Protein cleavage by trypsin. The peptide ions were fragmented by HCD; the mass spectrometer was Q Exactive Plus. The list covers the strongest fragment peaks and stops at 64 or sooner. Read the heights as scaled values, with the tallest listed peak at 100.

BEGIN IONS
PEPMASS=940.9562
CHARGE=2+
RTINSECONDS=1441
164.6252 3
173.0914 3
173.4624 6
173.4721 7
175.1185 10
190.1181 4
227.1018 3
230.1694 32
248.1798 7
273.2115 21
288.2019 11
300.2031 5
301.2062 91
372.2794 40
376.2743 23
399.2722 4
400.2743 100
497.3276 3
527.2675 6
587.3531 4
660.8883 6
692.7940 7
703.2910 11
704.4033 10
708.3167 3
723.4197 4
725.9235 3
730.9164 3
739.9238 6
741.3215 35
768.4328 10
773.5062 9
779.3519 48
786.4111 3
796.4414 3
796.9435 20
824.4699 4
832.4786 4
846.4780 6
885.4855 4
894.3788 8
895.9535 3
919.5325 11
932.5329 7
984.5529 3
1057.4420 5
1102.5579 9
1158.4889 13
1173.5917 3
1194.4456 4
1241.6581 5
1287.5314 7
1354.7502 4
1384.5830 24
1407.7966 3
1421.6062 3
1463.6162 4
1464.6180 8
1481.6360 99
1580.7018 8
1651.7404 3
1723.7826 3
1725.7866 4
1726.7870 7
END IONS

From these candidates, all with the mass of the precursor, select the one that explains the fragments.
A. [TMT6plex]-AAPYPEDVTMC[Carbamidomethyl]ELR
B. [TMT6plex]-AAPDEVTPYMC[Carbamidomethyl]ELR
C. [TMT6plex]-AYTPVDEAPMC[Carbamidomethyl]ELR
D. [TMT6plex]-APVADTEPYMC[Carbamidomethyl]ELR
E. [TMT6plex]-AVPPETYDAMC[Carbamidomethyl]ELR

Candidate E. Matched b and y fragment ions: 6 for A, 6 for B, 6 for C, 9 for D and 20 for E.

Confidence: secure
Fragment ions:
mz,ion
175.12,y1+
288.20,y2+
708.32,y5+
779.35,y6+
894.38,y7+
1057.44,y8+
1158.49,y9+
1287.53,y10+
1384.58,y11+
692.79,y11++
1481.64,y12+
741.32,y12++
1580.70,y13+
301.21,b1+
400.27,b2+
497.33,b3+
723.42,b5+
824.47,b6+
1102.56,b8+
1173.59,b9+
1463.62,y12-H2O+
1464.62,y12-NH3+
273.21,a1+
372.28,a2+
227.10,int PE
703.29,int PPETYD
230.17,tag ion